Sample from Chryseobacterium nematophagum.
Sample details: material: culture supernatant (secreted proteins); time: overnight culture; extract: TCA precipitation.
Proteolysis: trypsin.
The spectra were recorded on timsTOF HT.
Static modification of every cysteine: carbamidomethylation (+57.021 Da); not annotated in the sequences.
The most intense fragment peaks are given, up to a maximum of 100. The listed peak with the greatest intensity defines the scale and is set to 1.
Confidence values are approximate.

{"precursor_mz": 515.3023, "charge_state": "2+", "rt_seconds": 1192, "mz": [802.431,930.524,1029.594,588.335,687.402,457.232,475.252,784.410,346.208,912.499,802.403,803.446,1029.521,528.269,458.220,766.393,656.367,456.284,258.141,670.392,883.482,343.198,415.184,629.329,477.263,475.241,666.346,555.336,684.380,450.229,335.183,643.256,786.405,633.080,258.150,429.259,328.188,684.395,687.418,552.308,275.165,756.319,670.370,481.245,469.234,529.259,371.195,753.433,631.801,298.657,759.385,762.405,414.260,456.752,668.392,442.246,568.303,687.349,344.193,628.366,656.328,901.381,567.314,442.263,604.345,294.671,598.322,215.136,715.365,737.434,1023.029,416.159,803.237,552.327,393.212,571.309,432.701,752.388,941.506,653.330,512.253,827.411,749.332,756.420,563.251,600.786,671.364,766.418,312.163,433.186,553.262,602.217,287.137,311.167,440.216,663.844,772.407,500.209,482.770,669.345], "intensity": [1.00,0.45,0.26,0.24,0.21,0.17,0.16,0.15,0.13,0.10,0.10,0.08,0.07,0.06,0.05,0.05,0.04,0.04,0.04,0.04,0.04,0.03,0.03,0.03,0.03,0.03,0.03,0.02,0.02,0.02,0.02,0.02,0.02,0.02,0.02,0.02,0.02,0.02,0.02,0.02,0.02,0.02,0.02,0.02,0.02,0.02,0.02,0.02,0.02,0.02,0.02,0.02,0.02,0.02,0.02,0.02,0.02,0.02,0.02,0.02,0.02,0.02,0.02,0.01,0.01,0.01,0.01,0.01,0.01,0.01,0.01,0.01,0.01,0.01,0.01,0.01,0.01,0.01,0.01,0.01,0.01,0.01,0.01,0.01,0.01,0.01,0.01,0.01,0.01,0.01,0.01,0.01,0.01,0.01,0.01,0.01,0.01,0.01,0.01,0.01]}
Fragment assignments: 346.208 is y3 +AQK; 475.252 is y4 +E; 588.335 is y5 +I; 294.671 is y5^2; 687.402 is y6 +V; 802.431 is y7 +D; 930.524 is y8 +K; 343.198 is b3 +VKD; 442.263 is b4 +V; 684.395 is b6 +IE; 883.482 is b8 +AQ; 442.246 is b8^2; 258.141 is y2-17; 458.220 is y4-17; 571.309 is y5-17; 670.370 is y6-17; 1029.594 is parent; 328.188 is internal-DVI; 456.284 is internal-KDVI; 457.232 is internal-DVIE
Peptide candidates:
* VKDVIEAQK	99%
Mods: none
Formula: C45H80N12O15
Calculated monoisotopic mass: 1028.5866 Da
Intensity explained: 61%
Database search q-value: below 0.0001